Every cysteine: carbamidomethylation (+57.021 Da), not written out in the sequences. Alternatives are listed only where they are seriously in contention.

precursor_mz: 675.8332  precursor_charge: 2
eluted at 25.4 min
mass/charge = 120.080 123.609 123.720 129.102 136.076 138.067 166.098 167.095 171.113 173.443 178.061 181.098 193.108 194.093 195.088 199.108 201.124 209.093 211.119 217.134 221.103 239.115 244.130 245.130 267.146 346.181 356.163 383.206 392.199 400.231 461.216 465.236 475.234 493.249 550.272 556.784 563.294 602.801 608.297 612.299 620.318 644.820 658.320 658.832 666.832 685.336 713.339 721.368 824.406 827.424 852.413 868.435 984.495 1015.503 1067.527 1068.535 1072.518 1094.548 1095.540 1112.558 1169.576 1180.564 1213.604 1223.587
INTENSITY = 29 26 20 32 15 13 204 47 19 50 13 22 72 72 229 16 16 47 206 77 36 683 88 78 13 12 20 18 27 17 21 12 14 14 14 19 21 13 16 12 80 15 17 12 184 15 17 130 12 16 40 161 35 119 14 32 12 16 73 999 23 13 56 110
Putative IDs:
#1 HTPFFTGYRPQ	99%
Mods: none; Calculated mass: 1349.6517 Da; Precursor error: +0.1 ppm; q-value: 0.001; Protein's organism: Fusobacterium nucleatum; Observed mass: 1349.652 Da; Cleavage: one end was not made by the enzyme; Order not fixed by the main ion series: none
Annotation:
120.080: Imm-F
136.076: Imm-Y
171.113: internal-TP-CO
181.098: internal-TP-H2O
199.108: internal-TP
211.119: a2
217.134: internal-PF-CO
221.103: b2-H2O
239.115: b2
244.130: y2
245.130: internal-PF
383.206: y3-NH3
392.199: internal-PFF
400.231: y3
493.249: internal-TPFF
550.272: internal-PFFTG
556.784: y9²⁺
563.294: y4
602.801: b10²⁺
612.299: b5-H2O
620.318: y5
666.832: parent-H2O²⁺
713.339: b6-H2O
721.368: y6
868.435: y7
1015.503: y8
1094.548: y9-H2O
1095.540: y9-NH3
1112.558: y9
1213.604: y10

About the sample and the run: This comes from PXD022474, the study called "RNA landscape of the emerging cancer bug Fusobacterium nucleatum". The specimen is from Fusobacterium nucleatum subsp. nucleatum ATCC 23726. Sample conditions: strain: ATCC 23726. Proteolytic enzyme: trypsin. Acquisition: HCD on Orbitrap Fusion.